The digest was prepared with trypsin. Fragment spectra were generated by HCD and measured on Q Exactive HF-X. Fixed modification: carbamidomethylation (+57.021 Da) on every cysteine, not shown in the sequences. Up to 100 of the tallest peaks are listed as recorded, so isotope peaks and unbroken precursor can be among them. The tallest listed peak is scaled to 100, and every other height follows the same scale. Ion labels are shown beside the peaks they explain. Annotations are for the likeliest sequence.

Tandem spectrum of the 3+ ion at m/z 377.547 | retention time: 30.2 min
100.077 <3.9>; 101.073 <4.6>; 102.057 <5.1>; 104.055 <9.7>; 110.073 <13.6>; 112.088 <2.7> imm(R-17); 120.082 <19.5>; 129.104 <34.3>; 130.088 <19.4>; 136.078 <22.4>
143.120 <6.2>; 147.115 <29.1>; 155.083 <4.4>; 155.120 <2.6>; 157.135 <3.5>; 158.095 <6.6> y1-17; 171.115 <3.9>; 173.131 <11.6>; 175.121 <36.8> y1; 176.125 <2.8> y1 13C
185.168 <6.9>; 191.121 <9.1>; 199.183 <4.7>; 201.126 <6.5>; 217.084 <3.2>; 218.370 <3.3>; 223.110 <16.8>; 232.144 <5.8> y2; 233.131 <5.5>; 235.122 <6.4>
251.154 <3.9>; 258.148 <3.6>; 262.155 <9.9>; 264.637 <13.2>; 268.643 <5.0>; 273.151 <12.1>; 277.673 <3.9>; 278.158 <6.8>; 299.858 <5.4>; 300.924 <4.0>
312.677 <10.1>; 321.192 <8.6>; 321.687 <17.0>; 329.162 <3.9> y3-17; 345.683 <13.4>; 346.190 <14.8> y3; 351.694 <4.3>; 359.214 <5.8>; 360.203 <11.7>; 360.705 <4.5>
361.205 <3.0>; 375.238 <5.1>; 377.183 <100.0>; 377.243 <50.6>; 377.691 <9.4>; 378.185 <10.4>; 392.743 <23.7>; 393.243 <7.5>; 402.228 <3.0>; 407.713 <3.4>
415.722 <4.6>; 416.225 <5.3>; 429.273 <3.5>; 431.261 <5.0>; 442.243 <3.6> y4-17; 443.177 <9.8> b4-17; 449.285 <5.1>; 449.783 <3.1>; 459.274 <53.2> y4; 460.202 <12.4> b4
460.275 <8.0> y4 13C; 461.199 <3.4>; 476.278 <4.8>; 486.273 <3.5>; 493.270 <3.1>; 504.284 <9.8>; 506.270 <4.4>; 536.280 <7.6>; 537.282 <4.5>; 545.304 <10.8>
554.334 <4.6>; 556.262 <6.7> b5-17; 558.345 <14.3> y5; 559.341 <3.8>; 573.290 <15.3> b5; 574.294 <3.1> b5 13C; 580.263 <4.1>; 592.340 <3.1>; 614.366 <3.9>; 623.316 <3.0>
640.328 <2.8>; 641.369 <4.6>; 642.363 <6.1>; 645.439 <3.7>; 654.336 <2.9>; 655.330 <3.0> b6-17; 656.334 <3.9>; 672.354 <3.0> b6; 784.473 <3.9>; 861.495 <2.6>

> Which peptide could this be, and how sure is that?
KGCNIVLNGR
P(correct): 99%
Alternatives: n/a

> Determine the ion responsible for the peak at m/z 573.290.
What appears at m/z 573.290 is b5, namely the first 5 residues (KGCNI), charge 1+.

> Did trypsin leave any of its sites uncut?
No cut occurred after K1, so the count is 1.